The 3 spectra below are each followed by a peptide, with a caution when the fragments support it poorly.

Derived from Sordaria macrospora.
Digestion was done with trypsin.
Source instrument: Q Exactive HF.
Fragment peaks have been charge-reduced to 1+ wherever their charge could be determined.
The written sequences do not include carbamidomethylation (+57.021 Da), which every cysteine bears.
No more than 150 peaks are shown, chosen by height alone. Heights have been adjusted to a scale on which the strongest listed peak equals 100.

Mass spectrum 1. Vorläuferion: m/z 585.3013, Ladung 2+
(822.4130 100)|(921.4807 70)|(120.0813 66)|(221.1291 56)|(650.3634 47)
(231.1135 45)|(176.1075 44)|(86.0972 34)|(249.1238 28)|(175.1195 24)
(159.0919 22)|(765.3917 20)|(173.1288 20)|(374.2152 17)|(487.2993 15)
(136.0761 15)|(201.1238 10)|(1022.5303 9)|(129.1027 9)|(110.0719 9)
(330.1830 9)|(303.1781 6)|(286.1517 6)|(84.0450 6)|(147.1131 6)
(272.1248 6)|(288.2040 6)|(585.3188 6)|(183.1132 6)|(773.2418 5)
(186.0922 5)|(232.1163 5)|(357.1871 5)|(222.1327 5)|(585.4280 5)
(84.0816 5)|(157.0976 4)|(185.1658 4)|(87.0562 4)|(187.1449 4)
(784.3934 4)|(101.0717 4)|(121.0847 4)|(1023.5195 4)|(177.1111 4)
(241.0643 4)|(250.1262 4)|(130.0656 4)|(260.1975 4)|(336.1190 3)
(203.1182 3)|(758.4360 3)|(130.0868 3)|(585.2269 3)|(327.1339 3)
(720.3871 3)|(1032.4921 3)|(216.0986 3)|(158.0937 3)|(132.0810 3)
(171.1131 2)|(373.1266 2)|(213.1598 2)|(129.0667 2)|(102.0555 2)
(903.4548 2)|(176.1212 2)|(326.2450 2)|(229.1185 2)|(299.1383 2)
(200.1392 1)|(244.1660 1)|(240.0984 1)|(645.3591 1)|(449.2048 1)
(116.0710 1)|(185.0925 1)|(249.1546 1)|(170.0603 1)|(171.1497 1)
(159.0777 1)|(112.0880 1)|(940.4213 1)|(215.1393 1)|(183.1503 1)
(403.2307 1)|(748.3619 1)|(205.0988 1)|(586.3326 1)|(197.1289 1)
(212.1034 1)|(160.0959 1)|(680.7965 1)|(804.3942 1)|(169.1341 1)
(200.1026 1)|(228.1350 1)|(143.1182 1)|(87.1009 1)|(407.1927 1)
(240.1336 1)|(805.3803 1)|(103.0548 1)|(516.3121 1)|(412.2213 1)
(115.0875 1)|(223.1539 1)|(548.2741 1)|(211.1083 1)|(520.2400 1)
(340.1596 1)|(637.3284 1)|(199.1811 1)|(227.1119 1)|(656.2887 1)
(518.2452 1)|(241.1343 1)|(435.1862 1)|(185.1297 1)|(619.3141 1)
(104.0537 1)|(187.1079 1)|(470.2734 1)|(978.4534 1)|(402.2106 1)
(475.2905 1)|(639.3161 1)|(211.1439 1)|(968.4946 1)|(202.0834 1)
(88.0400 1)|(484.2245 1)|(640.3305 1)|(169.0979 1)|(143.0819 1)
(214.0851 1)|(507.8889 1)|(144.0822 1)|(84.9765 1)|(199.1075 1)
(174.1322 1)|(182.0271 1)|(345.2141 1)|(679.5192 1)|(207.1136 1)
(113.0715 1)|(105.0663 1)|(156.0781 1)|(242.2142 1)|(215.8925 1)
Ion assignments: {"147.1131": "y(1) +K", "921.4807": "y(9)", "249.1238": "b(2) +TF", "407.1927": "b(4) +AS", "748.3619": "b(7) +AK[Formyl]N", "805.3803": "b(8) +G", "129.1027": "y(1)-H2O", "130.0868": "y(1)-NH3", "231.1135": "b(2)-H2O", "221.1291": "a(2)", "84.0816": "Imm-K-NH3", "87.0562": "Imm-N", "120.0813": "Imm-F", "121.0847": "Imm-F iso1", "222.1327": "a(2) iso1", "232.1163": "b(2)-H2O iso1", "250.1262": "b(2) iso1"}
Best hit: TFASAK[Formyl]NGAFK [80%]; alternatively TFAS[Formyl]AKNGAFK [10%]

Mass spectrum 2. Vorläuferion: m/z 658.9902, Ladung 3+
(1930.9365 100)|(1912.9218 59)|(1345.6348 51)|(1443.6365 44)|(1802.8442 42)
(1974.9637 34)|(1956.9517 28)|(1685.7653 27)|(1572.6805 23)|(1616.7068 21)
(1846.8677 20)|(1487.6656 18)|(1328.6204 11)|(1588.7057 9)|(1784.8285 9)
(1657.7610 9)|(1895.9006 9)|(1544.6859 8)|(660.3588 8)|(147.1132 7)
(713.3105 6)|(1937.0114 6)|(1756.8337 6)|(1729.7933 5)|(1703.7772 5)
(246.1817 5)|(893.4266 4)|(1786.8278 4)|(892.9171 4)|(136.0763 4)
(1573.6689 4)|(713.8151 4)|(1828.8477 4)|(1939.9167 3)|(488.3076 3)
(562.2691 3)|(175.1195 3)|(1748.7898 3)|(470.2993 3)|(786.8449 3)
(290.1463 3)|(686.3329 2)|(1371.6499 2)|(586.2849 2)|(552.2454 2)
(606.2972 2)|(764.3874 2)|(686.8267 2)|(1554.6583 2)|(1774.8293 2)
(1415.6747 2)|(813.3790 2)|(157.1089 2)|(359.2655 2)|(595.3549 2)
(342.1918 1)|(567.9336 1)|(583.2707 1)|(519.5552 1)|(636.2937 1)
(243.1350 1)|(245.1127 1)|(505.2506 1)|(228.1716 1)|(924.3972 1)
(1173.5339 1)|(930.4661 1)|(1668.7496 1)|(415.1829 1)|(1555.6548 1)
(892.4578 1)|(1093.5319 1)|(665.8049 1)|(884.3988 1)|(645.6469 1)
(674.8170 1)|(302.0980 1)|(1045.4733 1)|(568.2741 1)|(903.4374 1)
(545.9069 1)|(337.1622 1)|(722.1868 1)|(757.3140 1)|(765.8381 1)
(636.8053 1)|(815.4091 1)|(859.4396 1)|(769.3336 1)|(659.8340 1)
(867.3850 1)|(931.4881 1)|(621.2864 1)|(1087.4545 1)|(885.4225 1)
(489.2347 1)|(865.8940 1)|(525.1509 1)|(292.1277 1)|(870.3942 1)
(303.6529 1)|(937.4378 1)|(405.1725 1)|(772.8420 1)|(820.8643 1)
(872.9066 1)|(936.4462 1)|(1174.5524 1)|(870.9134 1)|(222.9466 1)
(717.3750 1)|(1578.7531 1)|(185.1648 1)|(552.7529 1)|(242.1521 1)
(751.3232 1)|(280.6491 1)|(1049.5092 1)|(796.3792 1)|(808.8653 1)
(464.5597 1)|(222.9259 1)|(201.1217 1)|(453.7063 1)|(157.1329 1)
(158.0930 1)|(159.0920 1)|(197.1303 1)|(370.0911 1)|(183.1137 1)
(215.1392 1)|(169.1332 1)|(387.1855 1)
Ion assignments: {"147.1132": "y(1) +K", "246.1817": "y(2) +V", "359.2655": "y(3) +I", "488.3076": "y(4) +E", "769.3336": "y(7) +AGD[Cation:Ca]", "1045.4733": "y(9) +YL", "1173.5339": "y(11) +GA", "636.8053": "y(12)(2+) +V", "342.1918": "b(3) +RGQ", "505.2506": "b(4) +Y", "606.2972": "b(5) +T", "303.6529": "b(5)(2+)", "859.4396": "b(8) +PVG", "930.4661": "b(9) +A", "1093.5319": "b(10) +Y", "1487.6656": "b(14)", "1616.7068": "b(15) +E", "808.8653": "b(15)(2+)", "1729.7933": "b(16) +I", "1828.8477": "b(17) +V", "228.1716": "y(2)-H2O", "470.2993": "y(4)-H2O", "751.3232": "y(7)-H2O", "872.9066": "y(16)-NH3(2+)", "686.3329": "b(6)-NH3", "1588.7057": "a(15)", "1974.9637": "precursor", "136.0763": "Imm-Y"}
Best hit: RGQYTPVGAYLAGDEIVK, carrying a calcium ion in place of two protons (+37.947 Da) at an undetermined site [40%]

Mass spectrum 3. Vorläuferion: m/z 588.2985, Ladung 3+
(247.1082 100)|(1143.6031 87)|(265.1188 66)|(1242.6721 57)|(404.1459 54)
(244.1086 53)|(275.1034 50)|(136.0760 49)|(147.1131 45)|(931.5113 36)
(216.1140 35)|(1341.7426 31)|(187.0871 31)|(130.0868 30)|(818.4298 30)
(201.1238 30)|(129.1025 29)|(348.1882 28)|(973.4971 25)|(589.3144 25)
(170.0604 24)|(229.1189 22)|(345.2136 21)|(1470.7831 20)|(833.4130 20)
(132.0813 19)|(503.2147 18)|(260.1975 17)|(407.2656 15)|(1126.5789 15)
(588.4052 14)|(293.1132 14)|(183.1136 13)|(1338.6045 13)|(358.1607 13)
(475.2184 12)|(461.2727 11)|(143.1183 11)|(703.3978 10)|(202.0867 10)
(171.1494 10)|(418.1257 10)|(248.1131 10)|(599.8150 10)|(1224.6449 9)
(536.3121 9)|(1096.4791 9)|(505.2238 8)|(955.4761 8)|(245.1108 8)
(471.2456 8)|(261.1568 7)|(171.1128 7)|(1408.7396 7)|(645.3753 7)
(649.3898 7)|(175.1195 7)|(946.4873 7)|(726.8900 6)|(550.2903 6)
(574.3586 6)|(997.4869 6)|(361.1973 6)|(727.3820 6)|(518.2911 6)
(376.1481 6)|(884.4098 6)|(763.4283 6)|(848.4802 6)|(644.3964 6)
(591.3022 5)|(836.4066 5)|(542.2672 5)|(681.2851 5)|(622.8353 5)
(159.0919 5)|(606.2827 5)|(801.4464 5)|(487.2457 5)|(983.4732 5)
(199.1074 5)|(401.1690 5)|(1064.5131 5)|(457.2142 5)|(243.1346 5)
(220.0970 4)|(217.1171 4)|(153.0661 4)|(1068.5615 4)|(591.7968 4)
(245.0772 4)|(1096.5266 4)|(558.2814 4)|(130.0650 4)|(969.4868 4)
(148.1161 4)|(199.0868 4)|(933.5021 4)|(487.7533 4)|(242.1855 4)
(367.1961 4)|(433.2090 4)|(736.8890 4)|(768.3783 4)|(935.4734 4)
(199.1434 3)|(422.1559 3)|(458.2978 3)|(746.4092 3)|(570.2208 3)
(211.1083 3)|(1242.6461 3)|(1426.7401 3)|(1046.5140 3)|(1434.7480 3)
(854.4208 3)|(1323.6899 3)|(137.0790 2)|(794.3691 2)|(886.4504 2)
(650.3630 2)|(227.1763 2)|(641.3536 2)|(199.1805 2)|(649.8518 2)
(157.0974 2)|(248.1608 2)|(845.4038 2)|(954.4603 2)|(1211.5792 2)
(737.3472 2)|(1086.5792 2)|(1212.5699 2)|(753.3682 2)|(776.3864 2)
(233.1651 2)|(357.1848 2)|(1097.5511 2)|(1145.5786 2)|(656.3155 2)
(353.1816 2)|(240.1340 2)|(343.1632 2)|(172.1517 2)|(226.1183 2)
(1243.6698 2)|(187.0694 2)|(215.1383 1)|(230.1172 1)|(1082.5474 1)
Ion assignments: no assignments
Best hit: no reliable match